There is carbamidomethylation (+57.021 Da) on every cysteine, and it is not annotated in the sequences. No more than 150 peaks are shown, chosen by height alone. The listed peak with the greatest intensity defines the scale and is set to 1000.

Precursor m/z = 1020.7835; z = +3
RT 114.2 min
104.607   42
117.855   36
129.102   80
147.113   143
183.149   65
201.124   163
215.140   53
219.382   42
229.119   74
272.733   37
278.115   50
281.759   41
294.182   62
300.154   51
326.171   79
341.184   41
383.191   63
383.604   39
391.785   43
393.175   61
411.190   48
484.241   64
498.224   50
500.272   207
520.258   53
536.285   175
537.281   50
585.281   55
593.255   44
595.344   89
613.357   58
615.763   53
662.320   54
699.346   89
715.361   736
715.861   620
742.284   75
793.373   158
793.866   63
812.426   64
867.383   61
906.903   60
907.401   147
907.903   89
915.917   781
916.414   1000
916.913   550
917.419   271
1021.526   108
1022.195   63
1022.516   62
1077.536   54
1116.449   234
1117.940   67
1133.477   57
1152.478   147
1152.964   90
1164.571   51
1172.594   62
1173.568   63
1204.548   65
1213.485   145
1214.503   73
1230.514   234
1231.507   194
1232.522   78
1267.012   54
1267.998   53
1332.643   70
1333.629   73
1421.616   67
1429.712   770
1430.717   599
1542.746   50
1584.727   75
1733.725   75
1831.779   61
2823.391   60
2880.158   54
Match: PLDGTTSTDNNNPPSESEDYNLYNQFK [99%]
Mods: none
Monoisotopic mass: 3059.3268 Da
Share of listed intensity explained: 43%
Bond coverage: 13 of 26
Protein's organism: Homo sapiens
Measured neutral mass: 3059.329 Da
Stretches of unproven order: P1-D3, S7-N12, P14-S17, D19-N21, N24-Q25
Fragment annotation: 129.102 y1-H2O+ | 147.113 y1+ | 183.149 a2+ | 294.182 y2+ | 326.171 b3+ | 383.191 b4+ | 411.190 int(PPSE) | 484.241 b5+ | 536.285 y4+ | 585.281 b6+ | 699.346 y5+ | 812.426 y6+ | 867.383 y14++ | 906.903 y15-H2O++ | 907.401 y15-NH3++ | 907.903 y15-NH3++ isotope | 915.917 y15++ | 916.414 y15++ isotope | 916.913 y15++ 2nd isotope | 917.419 y15++ 3rd isotope | 1204.548 y9+ | 1213.485 b12-NH3+ | 1230.514 b12+ | 1231.507 b12+ isotope | 1333.629 y10+

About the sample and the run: The sample was prepared from Homo sapiens. Experimental condition: method: Q Exactive, LC-MS/MS. enzyme=trypsin. For these spectra the fragmentation method was HCD.